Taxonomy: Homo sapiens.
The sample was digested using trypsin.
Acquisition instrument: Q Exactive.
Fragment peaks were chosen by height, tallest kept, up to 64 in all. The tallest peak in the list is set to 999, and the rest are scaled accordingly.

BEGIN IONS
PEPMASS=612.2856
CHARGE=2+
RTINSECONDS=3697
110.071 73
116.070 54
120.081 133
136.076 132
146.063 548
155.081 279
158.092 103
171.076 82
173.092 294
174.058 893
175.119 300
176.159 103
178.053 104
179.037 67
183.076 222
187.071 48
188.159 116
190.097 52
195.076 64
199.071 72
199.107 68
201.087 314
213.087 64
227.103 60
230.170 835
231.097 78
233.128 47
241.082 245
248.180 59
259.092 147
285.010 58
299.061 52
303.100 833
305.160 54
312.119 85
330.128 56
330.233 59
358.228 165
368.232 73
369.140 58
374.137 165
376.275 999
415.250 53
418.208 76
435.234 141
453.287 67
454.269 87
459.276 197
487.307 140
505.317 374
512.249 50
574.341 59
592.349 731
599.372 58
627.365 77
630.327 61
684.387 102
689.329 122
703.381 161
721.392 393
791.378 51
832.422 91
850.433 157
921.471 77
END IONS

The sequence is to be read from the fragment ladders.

The precursor m/z of 612.2856 at charge 2+ translates to a neutral mass of 1222.557 Da.

Beginning at water plus a proton (19.018), read the y ions from the C-terminus:
y1 376.275: +357.257 = K(+229.16)
y2 505.317: +129.042 = E
y3 592.349: +87.032 = S
y4 721.392: +129.043 = E
y5 850.433: +129.041 = E
y6 921.471: +71.038 = A
Delta (MH+ - last y): 302.09 = residues left unassigned

Here is the b series, read from the N-terminus and starting from a proton (1.007):
b1 174.058: +173.051 = M with the terminal +42.01
b2 303.100: +129.042 = E
b3 374.137: +71.037 = A

[+42.0106]-MEAEESEK[+229.1629] is the matched peptide, and its calculated mass is 1222.559 Da.

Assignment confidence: 99%
Peak annotations:
376.275	y1
174.058	b1
230.170	tag ion
303.100	b2
592.349	y3
146.063	a1
721.392	y4
505.317	y2
201.087	EA internal
173.092	EA-CO internal
241.082	EE-H2O internal
183.076	EA-H2O internal
374.137	b3
703.381	y4-H2O
850.433	y5
259.092	EE internal
487.307	y2-H2O
832.422	y5-H2O
312.119	EAE-H2O internal
231.097	EE-CO internal
921.471	y6
574.341	y3-H2O
330.128	EAE internal